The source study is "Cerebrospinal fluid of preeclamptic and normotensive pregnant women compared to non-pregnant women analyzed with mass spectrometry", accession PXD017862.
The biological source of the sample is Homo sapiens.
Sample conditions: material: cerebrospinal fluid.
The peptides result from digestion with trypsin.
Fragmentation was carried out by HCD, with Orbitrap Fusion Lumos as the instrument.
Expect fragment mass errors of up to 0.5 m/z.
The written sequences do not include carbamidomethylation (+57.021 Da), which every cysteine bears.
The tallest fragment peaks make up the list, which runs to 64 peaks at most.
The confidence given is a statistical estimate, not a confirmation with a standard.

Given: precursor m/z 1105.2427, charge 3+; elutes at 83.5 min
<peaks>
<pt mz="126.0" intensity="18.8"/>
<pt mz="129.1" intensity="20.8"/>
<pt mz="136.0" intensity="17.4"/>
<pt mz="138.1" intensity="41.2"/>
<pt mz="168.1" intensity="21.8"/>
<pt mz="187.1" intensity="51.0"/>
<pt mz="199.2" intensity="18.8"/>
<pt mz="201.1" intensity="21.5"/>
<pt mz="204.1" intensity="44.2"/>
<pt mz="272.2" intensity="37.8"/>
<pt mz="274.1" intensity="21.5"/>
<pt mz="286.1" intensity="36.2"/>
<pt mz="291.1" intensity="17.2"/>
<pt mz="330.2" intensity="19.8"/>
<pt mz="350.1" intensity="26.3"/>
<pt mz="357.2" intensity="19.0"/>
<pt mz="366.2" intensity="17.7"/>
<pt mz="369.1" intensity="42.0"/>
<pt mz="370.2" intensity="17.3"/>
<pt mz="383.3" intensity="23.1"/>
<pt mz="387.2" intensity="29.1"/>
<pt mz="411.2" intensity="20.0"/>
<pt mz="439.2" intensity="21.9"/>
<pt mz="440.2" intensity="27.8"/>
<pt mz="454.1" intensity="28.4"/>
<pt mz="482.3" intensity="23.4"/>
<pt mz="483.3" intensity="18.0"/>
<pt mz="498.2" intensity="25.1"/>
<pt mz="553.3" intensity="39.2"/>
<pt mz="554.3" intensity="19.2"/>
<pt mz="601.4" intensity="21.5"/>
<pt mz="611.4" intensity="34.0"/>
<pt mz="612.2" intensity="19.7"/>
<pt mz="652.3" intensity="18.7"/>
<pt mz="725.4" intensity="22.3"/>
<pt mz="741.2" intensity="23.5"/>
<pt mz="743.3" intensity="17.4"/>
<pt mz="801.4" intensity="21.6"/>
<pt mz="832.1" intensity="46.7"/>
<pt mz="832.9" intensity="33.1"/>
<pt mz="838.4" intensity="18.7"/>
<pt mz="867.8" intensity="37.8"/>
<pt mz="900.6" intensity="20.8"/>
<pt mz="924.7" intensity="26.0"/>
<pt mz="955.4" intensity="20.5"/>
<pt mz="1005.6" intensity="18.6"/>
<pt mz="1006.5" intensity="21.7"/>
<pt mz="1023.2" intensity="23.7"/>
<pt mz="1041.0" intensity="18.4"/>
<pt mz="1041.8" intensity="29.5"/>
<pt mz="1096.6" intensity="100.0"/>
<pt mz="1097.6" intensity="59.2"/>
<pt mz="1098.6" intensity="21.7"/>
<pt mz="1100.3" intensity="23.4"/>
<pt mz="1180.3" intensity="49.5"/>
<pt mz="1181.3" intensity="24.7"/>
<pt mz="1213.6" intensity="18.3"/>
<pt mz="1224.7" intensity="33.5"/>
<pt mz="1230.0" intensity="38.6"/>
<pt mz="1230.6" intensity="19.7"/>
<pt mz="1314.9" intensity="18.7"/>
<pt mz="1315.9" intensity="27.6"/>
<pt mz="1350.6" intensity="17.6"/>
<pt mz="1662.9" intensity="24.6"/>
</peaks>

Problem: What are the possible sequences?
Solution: {"DAVTLDAGLVYDAYLAPNNLKPVVAEFYGSK": "very high"}

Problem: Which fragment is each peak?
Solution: [(291.1, "y3 +GSK"), (454.1, "y4 +Y"), (601.4, "y5 +F"), (801.4, "y7 +AE"), (1096.6, "y10 +PVV"), (1224.7, "y11 +K"), (1662.9, "y15"), (832.1, "y15++"), (867.8, "y16++ +A"), (1005.6, "y18++ +YL"), (1041.0, "y19++ +A"), (1180.3, "y21++ +YD"), (1230.0, "y22++ +V"), (1314.9, "y24++ +GL"), (1350.6, "y25++ +A"), (187.1, "b2 +DA"), (286.1, "b3 +V"), (387.2, "b4 +T"), (743.3, "b8"), (955.4, "b10 +LV"), (129.1, "y1-H2O"), (274.1, "y3-NH3"), (369.1, "b4-H2O"), (482.3, "b5-H2O"), (725.4, "b8-H2O"), (838.4, "b9-H2O"), (900.6, "y8 or y25+++"), (136.0, "imm(Y)"), (1097.6, "y10 iso1")]

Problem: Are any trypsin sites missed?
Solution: Zero missed sites.

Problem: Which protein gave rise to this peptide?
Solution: Serotransferrin (TF, P02787), residues 77 to 107.

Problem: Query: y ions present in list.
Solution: y3, y4, y5, y7, y10, y11, y15, y16, y18, y19, y21, y22, y24 and y25.

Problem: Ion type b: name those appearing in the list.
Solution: b2, b3, b4, b8 and b10.